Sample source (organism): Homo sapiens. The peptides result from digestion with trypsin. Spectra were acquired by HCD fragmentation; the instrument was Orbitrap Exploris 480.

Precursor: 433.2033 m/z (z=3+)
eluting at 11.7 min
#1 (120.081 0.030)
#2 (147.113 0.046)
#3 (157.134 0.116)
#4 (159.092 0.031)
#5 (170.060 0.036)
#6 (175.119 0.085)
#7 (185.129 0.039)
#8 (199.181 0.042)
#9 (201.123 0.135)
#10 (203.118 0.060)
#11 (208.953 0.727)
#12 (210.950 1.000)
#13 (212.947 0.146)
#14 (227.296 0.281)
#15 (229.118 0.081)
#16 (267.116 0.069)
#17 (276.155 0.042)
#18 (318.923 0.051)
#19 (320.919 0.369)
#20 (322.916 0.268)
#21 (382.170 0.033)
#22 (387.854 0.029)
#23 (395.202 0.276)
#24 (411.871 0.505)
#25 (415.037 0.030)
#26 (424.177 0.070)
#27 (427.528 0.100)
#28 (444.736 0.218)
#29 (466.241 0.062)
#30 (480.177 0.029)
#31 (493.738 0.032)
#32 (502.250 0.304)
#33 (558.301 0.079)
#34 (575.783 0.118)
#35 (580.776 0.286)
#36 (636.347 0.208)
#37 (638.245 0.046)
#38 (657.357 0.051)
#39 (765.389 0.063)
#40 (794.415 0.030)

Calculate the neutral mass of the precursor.
Applying (m/z − 1.00728) × 3 yields 1296.588 Da.

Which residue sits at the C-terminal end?
It is arginine (R).

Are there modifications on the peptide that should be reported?
Yes (oxidation on M1).

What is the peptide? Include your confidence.
1. M(+15.99)FDVGGQRSER (confidence 99%)

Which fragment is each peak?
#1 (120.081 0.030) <F immonium>
#2 (147.113 0.046) <unassigned>
#3 (157.134 0.116) <unassigned>
#4 (159.092 0.031) <unassigned>
#5 (170.060 0.036) <unassigned>
#6 (175.119 0.085) <y1>
#7 (185.129 0.039) <unassigned>
#8 (199.181 0.042) <unassigned>
#9 (201.123 0.135) <unassigned>
#10 (203.118 0.060) <unassigned>
#11 (208.953 0.727) <unassigned>
#12 (210.950 1.000) <unassigned>
#13 (212.947 0.146) <unassigned>
#14 (227.296 0.281) <unassigned>
#15 (229.118 0.081) <unassigned>
#16 (267.116 0.069) <a2>
#17 (276.155 0.042) <unassigned>
#18 (318.923 0.051) <unassigned>
#19 (320.919 0.369) <unassigned>
#20 (322.916 0.268) <unassigned>
#21 (382.170 0.033) <unassigned>
#22 (387.854 0.029) <unassigned>
#23 (395.202 0.276) <y7 2+>
#24 (411.871 0.505) <precursor-CH4SO 3+>
#25 (415.037 0.030) <unassigned>
#26 (424.177 0.070) <unassigned>
#27 (427.528 0.100) <precursor-NH3 3+>
#28 (444.736 0.218) <y8 2+>
#29 (466.241 0.062) <unassigned>
#30 (480.177 0.029) <unassigned>
#31 (493.738 0.032) <y9-NH3 2+>
#32 (502.250 0.304) <y9 2+>
#33 (558.301 0.079) <unassigned>
#34 (575.783 0.118) <y10 2+>
#35 (580.776 0.286) <unassigned>
#36 (636.347 0.208) <unassigned>
#37 (638.245 0.046) <unassigned>
#38 (657.357 0.051) <unassigned>
#39 (765.389 0.063) <unassigned>
#40 (794.415 0.030) <unassigned>

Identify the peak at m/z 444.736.
mz=444.736; ion=y8 2+; description=the last 8 residues (VGGQRSER), charge 2+